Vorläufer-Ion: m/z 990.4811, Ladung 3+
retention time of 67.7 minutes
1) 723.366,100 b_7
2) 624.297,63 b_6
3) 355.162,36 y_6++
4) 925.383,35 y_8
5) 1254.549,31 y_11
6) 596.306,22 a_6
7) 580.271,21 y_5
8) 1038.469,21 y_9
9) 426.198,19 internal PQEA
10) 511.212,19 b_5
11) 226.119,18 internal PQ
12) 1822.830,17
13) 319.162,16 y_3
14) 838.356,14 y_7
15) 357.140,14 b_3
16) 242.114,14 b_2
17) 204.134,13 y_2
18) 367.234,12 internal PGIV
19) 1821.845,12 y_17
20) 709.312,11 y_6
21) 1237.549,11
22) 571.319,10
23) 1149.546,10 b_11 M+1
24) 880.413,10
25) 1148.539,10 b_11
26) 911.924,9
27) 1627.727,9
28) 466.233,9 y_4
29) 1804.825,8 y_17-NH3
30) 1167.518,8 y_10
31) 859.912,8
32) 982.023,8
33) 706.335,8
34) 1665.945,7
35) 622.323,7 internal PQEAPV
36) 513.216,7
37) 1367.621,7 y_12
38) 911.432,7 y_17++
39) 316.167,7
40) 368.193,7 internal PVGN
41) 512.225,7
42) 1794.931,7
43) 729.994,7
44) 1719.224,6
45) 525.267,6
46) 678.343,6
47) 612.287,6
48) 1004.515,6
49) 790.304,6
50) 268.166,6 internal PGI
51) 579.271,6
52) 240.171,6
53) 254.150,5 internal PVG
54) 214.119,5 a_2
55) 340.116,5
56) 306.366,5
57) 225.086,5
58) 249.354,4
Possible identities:
1) (cam)-SPDPGIVPQEAPVGNSLSELSEENFDGK (favoured)

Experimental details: Source species: Homo sapiens. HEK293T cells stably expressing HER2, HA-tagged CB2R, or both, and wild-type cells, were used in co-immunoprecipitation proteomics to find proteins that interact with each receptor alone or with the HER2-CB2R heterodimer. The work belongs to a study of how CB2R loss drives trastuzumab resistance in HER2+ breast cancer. The sample: strain: HEK293T; material: cells; genotype: wild type. Digested with trypsin. Data were collected with HCD fragmentation on Q Exactive.